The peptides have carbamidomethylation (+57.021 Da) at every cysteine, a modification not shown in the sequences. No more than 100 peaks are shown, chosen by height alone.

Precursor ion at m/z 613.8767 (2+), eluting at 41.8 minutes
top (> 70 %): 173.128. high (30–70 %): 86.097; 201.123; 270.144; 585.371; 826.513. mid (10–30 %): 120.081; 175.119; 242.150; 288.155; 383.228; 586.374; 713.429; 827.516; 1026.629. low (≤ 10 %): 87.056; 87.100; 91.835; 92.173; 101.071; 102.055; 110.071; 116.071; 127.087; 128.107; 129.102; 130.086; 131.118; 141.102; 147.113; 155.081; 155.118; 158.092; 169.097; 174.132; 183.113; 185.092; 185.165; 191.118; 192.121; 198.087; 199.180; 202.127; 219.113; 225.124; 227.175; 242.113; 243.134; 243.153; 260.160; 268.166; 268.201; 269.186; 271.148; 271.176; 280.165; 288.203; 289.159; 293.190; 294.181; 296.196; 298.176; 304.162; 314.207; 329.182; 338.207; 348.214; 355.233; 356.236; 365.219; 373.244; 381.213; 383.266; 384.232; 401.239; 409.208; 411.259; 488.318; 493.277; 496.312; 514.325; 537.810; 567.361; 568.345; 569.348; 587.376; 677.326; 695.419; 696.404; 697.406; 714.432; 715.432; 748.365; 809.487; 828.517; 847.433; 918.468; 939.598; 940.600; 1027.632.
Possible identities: {"SLSIIQPSLLR": "99%"}
Modifications: none
Elemental formula: C55H99N15O16
Cleavages seen: 8 of 10
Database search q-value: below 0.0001
Protein match: Iron-containing alcohol dehydrogenase (VSAL_I1094, B6EJ51)
Order not shown by the fragments: S1-L2, S8-L9
Fragment annotation:
86.097  immonium L/I
87.100  immonium L/I isotope
101.071  immonium Q
158.092  y1-NH3
173.128  a2
174.132  a2 isotope
175.119  y1
183.113  b2-H2O
185.092  PS internal
199.180  II-CO internal
201.123  b2
202.127  b2 isotope
227.175  II internal
242.150  IQ internal
243.153  IQ internal isotope
260.160  a3
270.144  b3-H2O
271.148  b3-H2O isotope
271.176  y2-NH3
280.165  PSL-H2O internal
288.155  b3
288.203  y2
289.159  b3 isotope
293.190  y5++
296.196  LSI-H2O internal
298.176  PSL internal
314.207  LSI internal
348.214  y6-H2O++
355.233  IIQ internal
356.236  IIQ internal isotope
373.244  a4
383.228  b4-H2O
384.232  b4-H2O isotope
401.239  b4
411.259  PSLL internal
488.318  y4
496.312  b5-H2O
514.325  b5
567.361  y5-H2O
568.345  y5-NH3
569.348  y5-NH3 isotope
585.371  y5
586.374  y5 isotope
587.376  y5 2nd isotope
695.419  y6-H2O
696.404  y6-NH3
697.406  y6-NH3 isotope
713.429  y6
714.432  y6 isotope
715.432  y6 2nd isotope
809.487  y7-NH3
826.513  y7
827.516  y7 isotope
828.517  y7 2nd isotope
939.598  y8
940.600  y8 isotope
1026.629  y9
1027.632  y9 isotope

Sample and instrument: Source organism: Aliivibrio salmonicida LFI1238. Conditions of this sample: strain: LFI1238; medium: minimal medium with 1% beta-chitin as sole carbon source; time: mid-exponential phase. Protease used: trypsin. The mass spectrometer used was Q Exactive, with HCD as the fragmentation method.